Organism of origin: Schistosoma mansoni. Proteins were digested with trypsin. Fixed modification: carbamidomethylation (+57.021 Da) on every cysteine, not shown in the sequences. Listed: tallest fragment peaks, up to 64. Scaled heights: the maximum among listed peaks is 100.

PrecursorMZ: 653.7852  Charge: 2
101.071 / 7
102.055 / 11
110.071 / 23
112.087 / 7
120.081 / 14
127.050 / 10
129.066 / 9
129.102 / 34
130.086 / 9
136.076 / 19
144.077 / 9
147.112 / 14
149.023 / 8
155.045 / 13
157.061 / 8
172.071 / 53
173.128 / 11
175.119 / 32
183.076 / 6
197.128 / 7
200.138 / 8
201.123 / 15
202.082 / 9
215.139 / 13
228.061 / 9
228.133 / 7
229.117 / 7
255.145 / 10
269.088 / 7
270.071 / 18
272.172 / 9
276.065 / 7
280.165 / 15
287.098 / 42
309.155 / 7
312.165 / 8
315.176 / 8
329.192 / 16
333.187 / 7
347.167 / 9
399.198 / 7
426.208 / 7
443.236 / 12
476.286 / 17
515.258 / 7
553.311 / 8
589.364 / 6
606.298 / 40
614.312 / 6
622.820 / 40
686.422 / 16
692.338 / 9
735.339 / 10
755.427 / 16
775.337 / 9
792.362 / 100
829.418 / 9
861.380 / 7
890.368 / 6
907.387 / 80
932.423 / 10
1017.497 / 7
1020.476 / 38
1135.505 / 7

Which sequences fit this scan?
{"NGDLDGEYNGPR": "secure, 99%"}

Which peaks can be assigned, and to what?
102.055 (imm. E), 112.087 (imm. R-NH3), 136.076 (imm. Y), 144.077 (a2+), 155.045 (b2-NH3+), 172.071 (b2+), 175.119 (y1+), 201.123 (internal DL-CO), 229.117 (internal DL), 255.145 (y2-NH3+), 269.088 (b3-H2O+), 270.071 (b3-NH3+), 272.172 (y2+), 287.098 (b3+), 312.165 (y3-NH3+), 329.192 (y3+), 426.208 (y4-NH3+), 443.236 (y4+), 606.298 (y5+), 735.339 (y6+), 775.337 (y7-NH3+), 792.362 (y7+), 890.368 (y8-NH3+), 907.387 (y8+), 1020.476 (y9+), 1135.505 (y10+)

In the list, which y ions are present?
y1, y2, y3, y4, y5, y6, y7, y8, y9 and y10.

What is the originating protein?
Probable protein disulfide-isomerase ER-60 (P38658), residues 100 to 111; number of other genes with the same peptide: 1.

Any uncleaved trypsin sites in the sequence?
The peptide contains none.